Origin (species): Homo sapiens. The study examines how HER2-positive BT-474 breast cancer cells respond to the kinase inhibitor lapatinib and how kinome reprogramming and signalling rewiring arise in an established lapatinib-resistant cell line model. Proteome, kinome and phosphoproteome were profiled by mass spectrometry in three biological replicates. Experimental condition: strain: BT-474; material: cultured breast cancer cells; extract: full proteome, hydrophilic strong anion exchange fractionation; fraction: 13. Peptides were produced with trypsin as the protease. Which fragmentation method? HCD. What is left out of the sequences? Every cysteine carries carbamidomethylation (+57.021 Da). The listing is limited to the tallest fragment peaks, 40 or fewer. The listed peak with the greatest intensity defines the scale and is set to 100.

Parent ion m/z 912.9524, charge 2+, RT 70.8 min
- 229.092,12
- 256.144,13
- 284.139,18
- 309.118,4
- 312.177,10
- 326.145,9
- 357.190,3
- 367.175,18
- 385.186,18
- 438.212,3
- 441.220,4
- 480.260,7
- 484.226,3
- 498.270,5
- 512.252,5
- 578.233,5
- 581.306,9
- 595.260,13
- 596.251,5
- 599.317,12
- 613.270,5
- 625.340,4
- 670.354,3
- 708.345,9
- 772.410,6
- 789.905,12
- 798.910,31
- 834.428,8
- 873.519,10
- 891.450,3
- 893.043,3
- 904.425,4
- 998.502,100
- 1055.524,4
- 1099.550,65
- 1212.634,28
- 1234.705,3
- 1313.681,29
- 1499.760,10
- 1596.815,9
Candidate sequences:
* [Carbamyl]-NAPWTLTPEFLAEHR | confident, 99%
Molecular formula: C83H121N23O24
Theoretical neutral mass: 1823.8955 Da
Error: -2.9 ppm
From protein: Choline-phosphate cytidylyltransferase A (PCYT1A, P49585)
Position in protein: 148-162
Measured neutral mass: 1823.890 Da
Residues whose order the peaks leave open: P8-E9, H14-R15
Peak annotations: 312.177: y2, 441.220: y3, 512.252: y4, 625.340: y5, 772.410: y6, 998.502: y8, 1099.550: y9, 1212.634: y10, 1313.681: y11, 1499.760: y12, 1596.815: y13, 798.910: y13^2, 834.428: y14^2, 229.092: b2, 326.145: b3, 613.270: b5, 789.905: y13-H2O^2, 309.118: b3-NH3, 595.260: b5-H2O, 708.345: b6-H2O, 256.144: internal-PW-CO, 284.139: internal-PW, 367.175: internal-PWT-H2O, 385.186: internal-PWT, 498.270: internal-PWTL, 599.317: internal-PWTLT